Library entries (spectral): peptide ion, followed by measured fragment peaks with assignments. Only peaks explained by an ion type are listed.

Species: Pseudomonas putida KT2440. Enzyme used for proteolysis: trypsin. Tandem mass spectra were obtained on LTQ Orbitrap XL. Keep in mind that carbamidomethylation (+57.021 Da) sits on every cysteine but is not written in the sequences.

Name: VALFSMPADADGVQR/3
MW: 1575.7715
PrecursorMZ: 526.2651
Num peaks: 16
120.081 589 imm(F)
141.102 65 int PA-CO
143.117 361 a2
157.133 67 int AL-CO
169.097 77 int PA
171.112 378 b2
175.119 322 y1
185.129 76 int AL
284.123 455 int PAD
459.267 999 y4
464.726 313 y9++
574.294 613 y5
645.332 397 y6
760.354 751 y7
831.397 224 y8
928.445 483 y9
Assignment confidence: 0.99

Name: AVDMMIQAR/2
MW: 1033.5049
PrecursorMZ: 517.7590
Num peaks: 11
72.081 783 imm(V)
86.097 308 imm(L/I)
143.118 999 a2
171.112 371 b2
175.118 210 y1
286.138 273 b3
374.214 57 y3
487.298 233 y4
618.336 268 y5
749.380 165 y6
864.403 676 y7
Assignment confidence: 0.99